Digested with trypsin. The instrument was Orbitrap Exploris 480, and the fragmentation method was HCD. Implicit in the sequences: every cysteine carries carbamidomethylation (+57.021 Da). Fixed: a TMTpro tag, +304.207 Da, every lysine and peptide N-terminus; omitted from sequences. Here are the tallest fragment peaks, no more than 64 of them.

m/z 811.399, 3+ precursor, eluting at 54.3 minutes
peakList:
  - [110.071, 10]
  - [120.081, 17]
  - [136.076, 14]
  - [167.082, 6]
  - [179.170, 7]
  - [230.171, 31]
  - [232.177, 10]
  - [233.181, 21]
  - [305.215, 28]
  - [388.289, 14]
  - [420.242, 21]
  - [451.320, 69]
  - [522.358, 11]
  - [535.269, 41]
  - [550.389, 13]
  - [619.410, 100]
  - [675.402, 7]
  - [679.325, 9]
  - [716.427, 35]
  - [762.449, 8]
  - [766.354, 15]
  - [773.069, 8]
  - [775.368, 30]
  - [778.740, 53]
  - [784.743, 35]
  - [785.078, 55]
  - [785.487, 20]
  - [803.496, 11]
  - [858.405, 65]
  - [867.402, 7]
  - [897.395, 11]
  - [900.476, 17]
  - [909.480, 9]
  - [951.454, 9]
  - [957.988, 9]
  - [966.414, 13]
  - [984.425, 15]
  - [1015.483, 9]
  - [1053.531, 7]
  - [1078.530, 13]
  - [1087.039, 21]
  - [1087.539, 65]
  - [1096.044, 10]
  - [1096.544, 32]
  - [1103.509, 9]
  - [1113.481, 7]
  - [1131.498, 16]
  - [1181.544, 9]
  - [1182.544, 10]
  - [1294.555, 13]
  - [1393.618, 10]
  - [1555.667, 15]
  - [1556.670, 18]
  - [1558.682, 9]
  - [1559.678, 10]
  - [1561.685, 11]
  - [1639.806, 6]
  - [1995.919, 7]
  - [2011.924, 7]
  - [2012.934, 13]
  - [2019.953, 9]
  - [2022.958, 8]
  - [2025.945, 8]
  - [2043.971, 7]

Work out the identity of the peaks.
y1 +K = 451.320 | y2 +A = 522.358 | y3 +P = 619.410 | y15 = 2012.934 | b1 +D = 420.242 | b2 +D = 535.269 | b4 +GS = 679.325 | b5 +S = 766.354 | b6 +M = 897.395 | b7 +S = 984.425 | b8 +F = 1131.498 | b9 +Y = 1294.555 | b10 +V = 1393.618 | b11 2+ +R = 775.368 | y5-H3PO4 = 785.487 | y14-H3PO4 2+ = 900.476 | y15-NH3 = 1995.919 | y15-H3PO4 2+ = 957.988 | b7-H2O = 966.414 | b8-H2O = 1113.481 | b13-H3PO4 2+ = 858.405 | precursor-H3PO4 3+ = 778.740 | F immonium = 120.081 | Y immonium = 136.076 | tag ion = 305.215

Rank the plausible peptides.
DDGSSMSFYVRPS(ph)PAK, 0.99